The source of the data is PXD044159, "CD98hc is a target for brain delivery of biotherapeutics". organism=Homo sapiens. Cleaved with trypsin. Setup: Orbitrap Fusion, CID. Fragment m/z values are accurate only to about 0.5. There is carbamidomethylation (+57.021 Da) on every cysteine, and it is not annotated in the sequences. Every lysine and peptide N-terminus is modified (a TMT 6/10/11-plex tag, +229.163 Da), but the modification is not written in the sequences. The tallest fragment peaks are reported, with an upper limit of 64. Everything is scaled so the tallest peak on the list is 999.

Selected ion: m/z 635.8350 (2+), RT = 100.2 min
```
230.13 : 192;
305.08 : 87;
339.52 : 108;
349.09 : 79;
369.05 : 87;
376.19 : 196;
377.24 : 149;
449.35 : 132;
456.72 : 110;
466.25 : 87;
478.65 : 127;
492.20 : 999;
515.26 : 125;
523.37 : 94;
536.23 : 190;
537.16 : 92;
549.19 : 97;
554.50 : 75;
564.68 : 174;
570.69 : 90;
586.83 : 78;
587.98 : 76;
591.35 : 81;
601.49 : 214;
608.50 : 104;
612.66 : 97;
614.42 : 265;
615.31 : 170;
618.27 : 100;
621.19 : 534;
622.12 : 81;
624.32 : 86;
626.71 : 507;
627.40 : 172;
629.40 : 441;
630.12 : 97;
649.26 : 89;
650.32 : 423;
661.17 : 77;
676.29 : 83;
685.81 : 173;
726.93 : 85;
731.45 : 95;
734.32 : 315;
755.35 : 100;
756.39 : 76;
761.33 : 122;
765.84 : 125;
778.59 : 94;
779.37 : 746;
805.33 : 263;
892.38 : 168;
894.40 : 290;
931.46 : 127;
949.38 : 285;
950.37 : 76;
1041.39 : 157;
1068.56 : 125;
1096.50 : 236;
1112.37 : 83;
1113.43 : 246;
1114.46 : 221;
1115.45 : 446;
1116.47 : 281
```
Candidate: FDEIASGFR, probability 99%
Modified residues: only the fixed ones
Calculated monoisotopic mass: 1269.6556 Da
Precursor error: -0.2 ppm
Matched intensity: 45%
Bonds covered: 8 of 8
Protein match: Solute carrier family 2, facilitated glucose transporter member 1 (SLC2A1, P11166)
Residues: 460-468
Measured neutral mass: 1269.655 Da
Peptide ends: one end was not made by the enzyme
Stretches of unproven order: none
Labelled peaks: [(466.25, "y4"), (650.32, "y6"), (779.37, "y7"), (894.40, "y8"), (492.20, "b2"), (621.19, "b3"), (734.32, "b4"), (805.33, "b5"), (892.38, "b6"), (949.38, "b7"), (1096.50, "b8"), (305.08, "y2-NH3"), (761.33, "y7-H2O"), (931.46, "b7-H2O"), (349.09, "a1"), (626.71, "prec-H2O++"), (622.12, "b3 iso1"), (950.37, "b7 iso1")]